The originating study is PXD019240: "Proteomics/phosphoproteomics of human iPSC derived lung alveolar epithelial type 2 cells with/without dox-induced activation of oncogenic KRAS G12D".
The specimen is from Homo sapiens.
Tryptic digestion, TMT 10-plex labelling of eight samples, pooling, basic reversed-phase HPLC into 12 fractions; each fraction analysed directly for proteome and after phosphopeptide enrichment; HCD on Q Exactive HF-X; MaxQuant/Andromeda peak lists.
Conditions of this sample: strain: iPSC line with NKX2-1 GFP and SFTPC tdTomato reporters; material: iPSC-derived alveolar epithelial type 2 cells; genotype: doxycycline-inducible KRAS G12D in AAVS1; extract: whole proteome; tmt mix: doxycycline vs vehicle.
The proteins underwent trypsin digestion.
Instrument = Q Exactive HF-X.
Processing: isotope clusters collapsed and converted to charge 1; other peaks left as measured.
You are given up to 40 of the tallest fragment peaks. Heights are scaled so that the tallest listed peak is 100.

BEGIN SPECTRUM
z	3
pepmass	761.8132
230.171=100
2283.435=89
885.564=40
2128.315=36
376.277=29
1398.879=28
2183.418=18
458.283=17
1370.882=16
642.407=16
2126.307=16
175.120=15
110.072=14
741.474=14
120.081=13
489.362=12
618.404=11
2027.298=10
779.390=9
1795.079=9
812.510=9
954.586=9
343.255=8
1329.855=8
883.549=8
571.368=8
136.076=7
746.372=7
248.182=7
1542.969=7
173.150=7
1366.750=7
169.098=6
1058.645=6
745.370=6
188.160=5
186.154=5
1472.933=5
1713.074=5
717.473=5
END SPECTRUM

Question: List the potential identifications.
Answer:
#1 [+229.1629]-K[+100.0160]IAVAAASK[+229.1629]PAVEIK[+229.1629] [90%]

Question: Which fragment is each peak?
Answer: intact tag at 230.171, y1 at 376.277, b1 at 458.283, y2 at 489.362, b2 at 571.368, y3 at 618.404, b3 at 642.407, y4 at 717.473, b4 at 741.474, b5 at 812.510, b6 at 883.549, y6 at 885.564, b7 at 954.586, y8 at 1329.855, a9 at 1370.882, b9 at 1398.879, y11 at 1542.969, y13 at 1713.074, b13 at 1795.079, parent at 2283.435

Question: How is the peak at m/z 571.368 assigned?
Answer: Identity of m/z 571.368: b2 - the first 2 residues (KI), charge 1+.

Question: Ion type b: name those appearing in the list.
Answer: b1, b2, b3, b4, b5, b6, b7, b9 and b13.

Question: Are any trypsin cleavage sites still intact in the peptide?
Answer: None.

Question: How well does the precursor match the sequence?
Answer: The expected m/z is 761.8133, making the error -0.2 ppm.